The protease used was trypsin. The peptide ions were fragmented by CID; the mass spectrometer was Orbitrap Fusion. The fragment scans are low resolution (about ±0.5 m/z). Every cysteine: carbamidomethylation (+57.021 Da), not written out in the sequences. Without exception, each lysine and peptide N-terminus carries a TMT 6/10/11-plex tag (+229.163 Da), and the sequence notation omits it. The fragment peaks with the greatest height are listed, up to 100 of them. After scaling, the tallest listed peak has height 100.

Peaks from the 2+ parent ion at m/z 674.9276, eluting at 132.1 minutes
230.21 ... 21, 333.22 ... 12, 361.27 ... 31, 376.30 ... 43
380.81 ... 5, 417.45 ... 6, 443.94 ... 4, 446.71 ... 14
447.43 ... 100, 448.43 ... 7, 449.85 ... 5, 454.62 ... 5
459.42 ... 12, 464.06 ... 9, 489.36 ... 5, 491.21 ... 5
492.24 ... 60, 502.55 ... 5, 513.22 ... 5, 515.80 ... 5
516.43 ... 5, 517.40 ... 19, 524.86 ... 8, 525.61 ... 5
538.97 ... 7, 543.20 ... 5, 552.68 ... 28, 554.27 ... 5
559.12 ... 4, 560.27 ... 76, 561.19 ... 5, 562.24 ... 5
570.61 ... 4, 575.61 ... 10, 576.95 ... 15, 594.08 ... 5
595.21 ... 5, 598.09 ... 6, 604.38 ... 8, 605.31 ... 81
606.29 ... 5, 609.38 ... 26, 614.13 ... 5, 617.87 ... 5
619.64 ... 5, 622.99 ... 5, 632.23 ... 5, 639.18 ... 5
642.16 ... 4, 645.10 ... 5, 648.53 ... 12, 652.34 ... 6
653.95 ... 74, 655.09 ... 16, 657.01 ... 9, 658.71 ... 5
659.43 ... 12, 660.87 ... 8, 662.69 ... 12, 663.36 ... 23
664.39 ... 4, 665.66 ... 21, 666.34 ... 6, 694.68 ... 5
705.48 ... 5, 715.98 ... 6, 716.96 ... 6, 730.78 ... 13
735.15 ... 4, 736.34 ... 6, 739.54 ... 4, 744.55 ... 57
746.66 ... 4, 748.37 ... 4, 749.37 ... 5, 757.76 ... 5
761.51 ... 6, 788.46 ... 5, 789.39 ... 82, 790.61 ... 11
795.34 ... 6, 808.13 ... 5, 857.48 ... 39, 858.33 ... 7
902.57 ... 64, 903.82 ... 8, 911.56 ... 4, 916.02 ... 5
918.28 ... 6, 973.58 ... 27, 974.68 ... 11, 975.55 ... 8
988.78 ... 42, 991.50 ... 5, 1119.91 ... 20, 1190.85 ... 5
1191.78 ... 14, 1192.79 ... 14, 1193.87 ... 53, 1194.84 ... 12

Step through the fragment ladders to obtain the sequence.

Precursor m/z 674.9276, charge 2+, neutral mass 1347.841 Da.

y ions: C-terminus first, starting mass water plus a proton (19.018):
y1 376.30: +357.28 = K(+229.16)
y2 447.43: +71.13 = A
y3 560.27: +112.84 = L/I
y5 744.55: +184.28 = a gap that could be A + L/I, or P + S
y6 857.48: +112.93 = L/I
y7 988.78: +131.30 = M
Subtract the last y ion from the whole peptide (MH+): 360.07 = M with the terminal +229.16

Reading from the N-terminal end, the b series starts at a proton (1.007):
b1 361.27: +360.26 = M with the terminal +229.16
b2 492.24: +130.97 = M
b3 605.31: +113.07 = L/I
b5 789.39: +184.08 = a gap that could be A + L/I, or P + S
b6 902.57: +113.18 = L/I
b7 973.58: +71.01 = A
Subtracting water and the last b ion from MH+: 357.26 = K(+229.16)

What the steps support is MML{184.08}LAK; they leave the rest open. L is written for L/I.

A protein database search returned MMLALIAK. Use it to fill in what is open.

AL weighs 184.121, for the gap of 184.08.
Calculated mass 1347.839 Da; observed 1347.841 Da.

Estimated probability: 0.99
Marked peaks: a1+ = 333.22; b1+ = 361.27; y1+ = 376.30; y2+ = 447.43; y2+ M+1 = 448.43; b2+ = 492.24; y3+ = 560.27; y3+ M+1 = 561.19; b3+ = 605.31; b3+ M+1 = 606.29; y5+ = 744.55; a5+ = 761.51; b5+ = 789.39; y6+ = 857.48; y6+ M+1 = 858.33; b6+ = 902.57; b7+ = 973.58; b7+ M+1 = 974.68; y7+ = 988.78